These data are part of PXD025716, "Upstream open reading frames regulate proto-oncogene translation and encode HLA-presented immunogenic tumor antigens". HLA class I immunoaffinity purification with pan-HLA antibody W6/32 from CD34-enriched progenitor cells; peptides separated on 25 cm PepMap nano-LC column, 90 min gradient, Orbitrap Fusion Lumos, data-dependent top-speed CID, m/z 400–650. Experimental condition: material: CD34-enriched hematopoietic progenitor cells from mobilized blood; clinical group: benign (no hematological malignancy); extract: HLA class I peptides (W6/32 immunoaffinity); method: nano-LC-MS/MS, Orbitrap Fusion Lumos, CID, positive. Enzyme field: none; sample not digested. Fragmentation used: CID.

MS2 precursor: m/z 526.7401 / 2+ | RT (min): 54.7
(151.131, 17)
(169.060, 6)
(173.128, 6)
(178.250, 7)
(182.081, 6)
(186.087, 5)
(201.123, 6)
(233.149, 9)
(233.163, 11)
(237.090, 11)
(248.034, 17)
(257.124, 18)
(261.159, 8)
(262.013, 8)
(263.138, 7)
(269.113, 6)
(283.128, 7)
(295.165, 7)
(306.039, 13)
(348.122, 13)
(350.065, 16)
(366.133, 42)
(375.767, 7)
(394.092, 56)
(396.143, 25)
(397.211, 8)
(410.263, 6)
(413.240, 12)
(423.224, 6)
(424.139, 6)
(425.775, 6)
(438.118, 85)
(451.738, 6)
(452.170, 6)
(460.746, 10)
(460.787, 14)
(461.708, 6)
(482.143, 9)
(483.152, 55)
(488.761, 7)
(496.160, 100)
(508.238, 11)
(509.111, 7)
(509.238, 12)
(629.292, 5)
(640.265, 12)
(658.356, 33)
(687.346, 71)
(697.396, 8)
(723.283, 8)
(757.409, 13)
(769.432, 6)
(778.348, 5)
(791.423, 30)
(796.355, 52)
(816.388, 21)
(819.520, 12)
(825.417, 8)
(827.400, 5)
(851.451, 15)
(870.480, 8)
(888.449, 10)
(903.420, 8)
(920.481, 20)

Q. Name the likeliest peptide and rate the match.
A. NAAPYGIESM, confident

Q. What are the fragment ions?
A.
169.060	b2-NH3
186.087	b2
237.090	y2
257.124	b3
348.122	y3-H2O
366.133	y3
687.346	b7
778.348	y7-H2O
796.355	y7
816.388	b8
903.420	b9

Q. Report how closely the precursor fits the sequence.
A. The calculated m/z comes out at 526.7395, for an error of +1.1 ppm.

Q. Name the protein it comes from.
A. Tyrosine-protein phosphatase non-receptor type 1 (PTPN1, P18031), residues 355 to 364.